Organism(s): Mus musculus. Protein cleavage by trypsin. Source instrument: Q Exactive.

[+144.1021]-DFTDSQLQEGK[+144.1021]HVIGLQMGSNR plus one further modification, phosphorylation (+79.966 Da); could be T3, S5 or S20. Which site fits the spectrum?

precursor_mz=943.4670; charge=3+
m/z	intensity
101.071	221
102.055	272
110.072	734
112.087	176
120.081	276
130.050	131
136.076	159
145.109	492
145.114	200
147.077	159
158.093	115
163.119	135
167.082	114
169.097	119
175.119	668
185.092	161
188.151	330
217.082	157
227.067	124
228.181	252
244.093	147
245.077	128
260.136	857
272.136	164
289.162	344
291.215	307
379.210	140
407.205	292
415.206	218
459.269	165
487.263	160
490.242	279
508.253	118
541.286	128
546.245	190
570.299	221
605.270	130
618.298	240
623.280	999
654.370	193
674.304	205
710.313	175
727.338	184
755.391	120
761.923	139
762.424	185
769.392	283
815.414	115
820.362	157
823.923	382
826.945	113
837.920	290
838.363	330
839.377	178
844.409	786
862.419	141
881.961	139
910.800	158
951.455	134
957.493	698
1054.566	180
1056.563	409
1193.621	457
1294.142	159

The ions b(11)^2 at 769.392, b(12)^2 at 837.920 and b(6) at 838.363 fit S20 and not S5. Supporting ion data: b(4) at 623.280, b(12)^2 at 837.920 and b(6) at 838.363. Fit: S20, not T3. The site is S20: [+144.1021]-DFTDSQLQEGK[+144.1021]HVIGLQMGS[+79.9663]NR.

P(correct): 90%
Assigned peaks: 623.28 (b(4)), 260.14 (b(1)), 844.41 (y(8)-98), 110.07 (imm(H)), 957.49 (y(9)-98), 175.12 (y(1)), 145.11 (whole tag), 1193.62 (y(11)-98), 1056.56 (y(10)-98), 289.16 (y(2)), 838.36 (b(6)), 407.21 (b(2)), 837.92 (b(12)^2), 769.39 (b(11)^2), 490.24 (b(3)-18), 120.08 (imm(F)), 102.06 (imm(E)), 101.07 (imm(Q)), 415.21 (y(4)-98), 674.30 (y(6)-98), 546.25 (y(5)-98), 762.42 (y(13)-98^2 isotope), 1054.57 (y(18)-98^2), 112.09 (imm(R-17)), 710.31 (b(5)), 459.27 (int. EGK[+144.1021]), 272.14 (y(2)-17), 910.80 (p-98^3), 217.08 (int. TD), 820.36 (b(6)-18), 379.21 (a(2)), 761.92 (y(13)-98^2), 951.46 (b(7)), 605.27 (b(4)-18), 508.25 (b(3)), 158.09 (y(1)-17)